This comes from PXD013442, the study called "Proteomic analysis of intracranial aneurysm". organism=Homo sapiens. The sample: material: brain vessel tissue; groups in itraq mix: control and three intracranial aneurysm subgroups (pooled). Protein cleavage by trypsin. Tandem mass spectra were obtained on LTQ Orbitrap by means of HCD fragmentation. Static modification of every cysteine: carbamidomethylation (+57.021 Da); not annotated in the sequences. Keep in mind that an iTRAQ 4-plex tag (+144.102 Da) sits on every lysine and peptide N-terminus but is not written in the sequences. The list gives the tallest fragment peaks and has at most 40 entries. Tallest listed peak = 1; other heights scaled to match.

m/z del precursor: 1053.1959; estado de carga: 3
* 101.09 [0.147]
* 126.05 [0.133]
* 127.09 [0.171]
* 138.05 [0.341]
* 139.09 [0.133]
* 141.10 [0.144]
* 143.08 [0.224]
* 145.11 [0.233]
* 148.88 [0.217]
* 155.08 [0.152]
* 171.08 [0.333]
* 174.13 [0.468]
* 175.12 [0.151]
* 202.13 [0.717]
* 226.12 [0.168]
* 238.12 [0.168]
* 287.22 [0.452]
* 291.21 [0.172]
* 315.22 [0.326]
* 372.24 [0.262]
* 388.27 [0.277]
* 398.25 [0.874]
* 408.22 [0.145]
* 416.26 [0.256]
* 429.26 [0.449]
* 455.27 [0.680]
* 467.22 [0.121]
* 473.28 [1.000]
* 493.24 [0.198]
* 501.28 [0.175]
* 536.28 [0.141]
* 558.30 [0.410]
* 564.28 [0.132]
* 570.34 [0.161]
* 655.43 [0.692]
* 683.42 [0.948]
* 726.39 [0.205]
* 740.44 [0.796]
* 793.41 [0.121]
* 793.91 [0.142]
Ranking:
1. GLTGPIGPP(ox)GPAGAP(ox)GDKGESGPSGPAGPTGAR (confidence 10%)
2. GLTGPIGPP(ox)GPAGAPGDKGESGP(ox)SGPAGPTGAR (confidence 10%)
3. GLTGPIGPPGPAGAP(ox)GDKGESGP(ox)SGPAGPTGAR (confidence 10%)
4. none of these (confidence 70%)
The site of the modification is ambiguous.
Neutral mass: 3156.566 Da
Identified fragments for the leading candidate: 127.09 is GP-CO internal; 143.08 is P(ox)G-CO internal; 145.11 is whole tag; 155.08 is GP internal; 171.08 is P(ox)G internal; 174.13 is a1+; 175.12 is y1+; 202.13 is b1+; 226.12 is GPA internal; 287.22 is a2+; 315.22 is b2+; 388.27 is a3+; 398.25 is b3-H2O+; 416.26 is b3+; 455.27 is b4-H2O+; 467.22 is P(ox)GPAGA internal; 473.28 is b4+; 493.24 is PP(ox)GPAG internal; 501.28 is y5+; 558.30 is y6+; 570.34 is b5+; 655.43 is a6+; 683.42 is b6+; 726.39 is y8+; 740.44 is b7+